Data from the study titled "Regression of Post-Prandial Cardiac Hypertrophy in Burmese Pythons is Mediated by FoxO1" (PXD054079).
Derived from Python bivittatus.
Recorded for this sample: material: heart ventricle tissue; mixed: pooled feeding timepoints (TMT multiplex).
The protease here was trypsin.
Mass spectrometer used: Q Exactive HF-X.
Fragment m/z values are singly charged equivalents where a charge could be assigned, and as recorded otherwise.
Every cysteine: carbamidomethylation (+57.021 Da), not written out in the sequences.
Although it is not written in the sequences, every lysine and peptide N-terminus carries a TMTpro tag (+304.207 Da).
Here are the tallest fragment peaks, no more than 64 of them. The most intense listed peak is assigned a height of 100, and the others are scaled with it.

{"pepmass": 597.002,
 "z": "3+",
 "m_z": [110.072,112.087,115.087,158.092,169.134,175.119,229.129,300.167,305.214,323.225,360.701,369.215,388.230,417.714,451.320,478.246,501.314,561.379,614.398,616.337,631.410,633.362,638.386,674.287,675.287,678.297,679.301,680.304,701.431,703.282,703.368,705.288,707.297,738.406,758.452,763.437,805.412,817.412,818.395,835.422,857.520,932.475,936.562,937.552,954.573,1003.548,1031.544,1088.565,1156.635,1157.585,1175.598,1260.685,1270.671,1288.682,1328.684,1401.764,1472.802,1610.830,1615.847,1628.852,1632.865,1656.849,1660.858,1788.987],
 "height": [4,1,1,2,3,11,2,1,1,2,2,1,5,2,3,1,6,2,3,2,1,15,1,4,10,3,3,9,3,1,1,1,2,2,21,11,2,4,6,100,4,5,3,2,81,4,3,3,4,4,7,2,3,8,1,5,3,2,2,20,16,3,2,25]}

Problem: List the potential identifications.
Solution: RGDSDPVGSLLAAAR
Reliability: 99%
Close rivals: none

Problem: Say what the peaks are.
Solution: 175.119 = y1; 388.230 = y4; 501.314 = y5; 614.398 = y6; 701.431 = y7; 758.452 = y8; 857.520 = y9; 954.573 = y10; 1156.635 = y12; 1328.684 = y14; 633.362 = b3; 360.701 = b4++; 835.422 = b5; 932.475 = b6; 1031.544 = b7; 1088.565 = b8; 1175.598 = b9; 1288.682 = b10; 1401.764 = b11; 1472.802 = b12; 158.092 = y1-NH3; 229.129 = y2-NH3; 300.167 = y3-NH3; 936.562 = y10-H2O; 937.552 = y10-NH3; 616.337 = b3-NH3; 703.368 = b4-NH3; 817.412 = b5-H2O; 818.395 = b5-NH3; 1157.585 = b9-H2O; 1270.671 = b10-H2O; 1003.548 = a7; 1260.685 = a10; 1788.987 = prec; 112.087 = R-NH3 immonium; 305.214 = whole tag

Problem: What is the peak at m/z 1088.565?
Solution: m/z 1088.565 is b8: the first 8 residues (RGDSDPVG), charge 1+.